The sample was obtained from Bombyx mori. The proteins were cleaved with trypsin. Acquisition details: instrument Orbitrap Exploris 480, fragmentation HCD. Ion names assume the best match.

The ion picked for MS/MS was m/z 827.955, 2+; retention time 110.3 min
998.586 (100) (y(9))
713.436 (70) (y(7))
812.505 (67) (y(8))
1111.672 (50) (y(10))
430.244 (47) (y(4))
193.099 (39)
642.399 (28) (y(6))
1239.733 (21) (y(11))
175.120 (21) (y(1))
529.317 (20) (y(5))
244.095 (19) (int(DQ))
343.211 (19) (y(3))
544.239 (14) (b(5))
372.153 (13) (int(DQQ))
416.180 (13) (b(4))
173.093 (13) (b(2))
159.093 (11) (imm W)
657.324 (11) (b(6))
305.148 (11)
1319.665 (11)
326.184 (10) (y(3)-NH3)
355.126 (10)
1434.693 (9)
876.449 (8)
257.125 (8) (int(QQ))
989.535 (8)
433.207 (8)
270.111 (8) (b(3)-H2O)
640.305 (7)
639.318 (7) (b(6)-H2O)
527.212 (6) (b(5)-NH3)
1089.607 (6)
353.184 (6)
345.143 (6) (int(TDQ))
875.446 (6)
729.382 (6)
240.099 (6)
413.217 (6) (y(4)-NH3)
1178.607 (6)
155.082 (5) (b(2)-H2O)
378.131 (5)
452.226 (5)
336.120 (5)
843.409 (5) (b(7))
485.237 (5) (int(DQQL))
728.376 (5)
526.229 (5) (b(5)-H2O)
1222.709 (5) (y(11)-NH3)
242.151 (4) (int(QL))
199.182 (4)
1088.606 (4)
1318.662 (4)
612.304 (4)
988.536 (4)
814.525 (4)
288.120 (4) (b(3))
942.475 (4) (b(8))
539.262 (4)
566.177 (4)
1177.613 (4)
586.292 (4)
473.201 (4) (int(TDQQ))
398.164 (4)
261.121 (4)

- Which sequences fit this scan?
  ATDQQLWVALVSPAR
Confidence: confident
Could also be: none found

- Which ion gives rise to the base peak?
  Peak m/z 998.586 -> y(9): the last 9 residues (WVALVSPAR), charge 1+.

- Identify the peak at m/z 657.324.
  m/z 657.324 is due to b(6), that is, the first 6 residues (ATDQQL), charge 1+.